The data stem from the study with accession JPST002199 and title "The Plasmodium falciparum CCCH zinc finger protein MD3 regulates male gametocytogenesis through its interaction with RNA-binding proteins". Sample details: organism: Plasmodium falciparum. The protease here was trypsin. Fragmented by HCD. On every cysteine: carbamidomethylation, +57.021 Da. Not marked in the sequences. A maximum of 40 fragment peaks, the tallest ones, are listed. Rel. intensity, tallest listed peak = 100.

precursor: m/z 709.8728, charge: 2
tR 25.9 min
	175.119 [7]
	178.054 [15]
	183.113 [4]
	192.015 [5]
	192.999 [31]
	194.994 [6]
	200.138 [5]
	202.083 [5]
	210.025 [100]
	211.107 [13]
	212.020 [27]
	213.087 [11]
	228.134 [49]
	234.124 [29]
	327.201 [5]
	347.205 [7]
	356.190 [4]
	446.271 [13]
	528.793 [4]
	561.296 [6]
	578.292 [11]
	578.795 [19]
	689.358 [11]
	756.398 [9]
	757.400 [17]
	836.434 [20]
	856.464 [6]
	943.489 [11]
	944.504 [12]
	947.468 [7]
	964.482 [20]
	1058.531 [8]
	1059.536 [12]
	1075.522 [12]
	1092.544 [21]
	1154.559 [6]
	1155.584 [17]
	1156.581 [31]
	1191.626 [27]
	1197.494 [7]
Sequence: VQVQQFQDVATR
Chance of being right: 99%
Formula: C61H99N19O20; Calculated monoisotopic mass: 1417.7314 Da; Precursor error: -0.2 ppm; Stretches of unproven order: V1-Q2, A10-T11
What each peak is:
	175.119 [7] = y1
	178.054 [15] = unknown
	183.113 [4] = unknown
	192.015 [5] = unknown
	192.999 [31] = unknown
	194.994 [6] = unknown
	200.138 [5] = a2
	202.083 [5] = unknown
	210.025 [100] = unknown
	211.107 [13] = b2-NH3
	212.020 [27] = unknown
	213.087 [11] = unknown
	228.134 [49] = b2
	234.124 [29] = unknown
	327.201 [5] = b3
	347.205 [7] = y3
	356.190 [4] = internal QVQ
	446.271 [13] = y4
	528.793 [4] = unknown
	561.296 [6] = y5
	578.292 [11] = unknown
	578.795 [19] = unknown
	689.358 [11] = y6
	756.398 [9] = unknown
	757.400 [17] = unknown
	836.434 [20] = y7
	856.464 [6] = unknown
	943.489 [11] = unknown
	944.504 [12] = unknown
	947.468 [7] = y8-NH3
	964.482 [20] = y8
	1058.531 [8] = unknown
	1059.536 [12] = unknown
	1075.522 [12] = y9-NH3
	1092.544 [21] = y9
	1154.559 [6] = unknown
	1155.584 [17] = unknown
	1156.581 [31] = unknown
	1191.626 [27] = y10
	1197.494 [7] = unknown